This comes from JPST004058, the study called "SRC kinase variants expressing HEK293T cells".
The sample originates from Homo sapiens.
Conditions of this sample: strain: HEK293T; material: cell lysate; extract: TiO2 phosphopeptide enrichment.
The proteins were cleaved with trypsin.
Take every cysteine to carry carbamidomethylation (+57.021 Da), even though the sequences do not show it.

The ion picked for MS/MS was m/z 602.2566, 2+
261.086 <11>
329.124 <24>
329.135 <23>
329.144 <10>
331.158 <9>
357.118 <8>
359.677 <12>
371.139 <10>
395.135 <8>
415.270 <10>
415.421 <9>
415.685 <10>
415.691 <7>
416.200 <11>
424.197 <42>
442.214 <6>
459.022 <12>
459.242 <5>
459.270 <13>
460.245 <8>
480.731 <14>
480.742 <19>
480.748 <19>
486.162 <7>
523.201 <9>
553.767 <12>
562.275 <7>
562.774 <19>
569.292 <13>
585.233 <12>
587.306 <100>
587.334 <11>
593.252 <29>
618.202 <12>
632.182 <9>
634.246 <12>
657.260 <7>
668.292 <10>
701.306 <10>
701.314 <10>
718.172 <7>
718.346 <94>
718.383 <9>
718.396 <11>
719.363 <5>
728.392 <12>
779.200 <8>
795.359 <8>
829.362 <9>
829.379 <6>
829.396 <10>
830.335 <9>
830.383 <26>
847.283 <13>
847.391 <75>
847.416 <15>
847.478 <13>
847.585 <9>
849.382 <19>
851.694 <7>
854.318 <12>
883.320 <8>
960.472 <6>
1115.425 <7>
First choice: Y(ph)IEMQHFR [99%]
PTMs: phosphorylation on Y1; Elemental formula: C51H75N14O16PS; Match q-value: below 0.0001; Source protein: ATP-dependent DNA/RNA helicase DHX36 (DHX36, Q9H2U1); Precursor neutral mass: 1202.499 Da
Peak identities:
329.124 a2
357.118 b2
359.677 y5++
415.685 y6-NH3++
424.197 y6++
442.214 y3-NH3
459.242 y3
480.742 y7++
486.162 b3
569.292 y4-H2O
587.306 y4
593.252 p-H2O++
701.314 y5-NH3
718.346 y5
829.379 y6-H2O
847.391 y6
960.472 y7